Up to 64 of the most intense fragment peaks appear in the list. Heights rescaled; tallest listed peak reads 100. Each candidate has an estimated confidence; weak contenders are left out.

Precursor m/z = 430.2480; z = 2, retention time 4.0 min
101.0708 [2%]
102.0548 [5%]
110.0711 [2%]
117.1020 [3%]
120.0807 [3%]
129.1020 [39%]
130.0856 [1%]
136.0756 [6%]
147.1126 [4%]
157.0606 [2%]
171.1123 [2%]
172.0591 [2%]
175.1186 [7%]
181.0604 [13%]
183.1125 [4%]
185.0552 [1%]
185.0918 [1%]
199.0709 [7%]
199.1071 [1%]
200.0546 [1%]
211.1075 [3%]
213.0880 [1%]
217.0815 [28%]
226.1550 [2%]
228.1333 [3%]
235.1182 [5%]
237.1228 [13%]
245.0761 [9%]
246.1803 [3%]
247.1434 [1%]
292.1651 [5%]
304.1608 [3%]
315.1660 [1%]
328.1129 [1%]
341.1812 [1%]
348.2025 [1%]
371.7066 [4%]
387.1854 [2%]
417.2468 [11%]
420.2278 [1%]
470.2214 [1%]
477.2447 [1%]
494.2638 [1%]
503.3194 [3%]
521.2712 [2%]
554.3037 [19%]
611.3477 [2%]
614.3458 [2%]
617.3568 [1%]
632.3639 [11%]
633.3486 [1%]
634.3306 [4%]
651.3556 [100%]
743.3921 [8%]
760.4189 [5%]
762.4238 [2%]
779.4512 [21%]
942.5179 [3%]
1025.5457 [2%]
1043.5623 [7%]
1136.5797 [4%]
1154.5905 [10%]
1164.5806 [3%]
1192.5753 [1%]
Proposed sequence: VQESGIVK
Match confidence: 80%
Competing matches: VQELKDK 10%
More than one sequence is compatible with the scan.
Neutral mass: 858.481 Da
Interpreted peaks, assuming the first: 101.0708 [Imm-Q]; 102.0548 [Imm-E]; 129.1020 [y1-18]; 130.0856 [y1-17]; 147.1126 [y1]; 211.1075 [b2-17]; 228.1333 [b2]; 246.1803 [y2]; 371.7066 [y7-18^2+]; 503.3194 [y5]; 614.3458 [y6-18]; 632.3639 [y6]; 743.3921 [y7-17]; 760.4189 [y7]

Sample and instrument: Recorded for this sample: material: cells. Protease for the digest: trypsin. Instrument used: Orbitrap Fusion Lumos.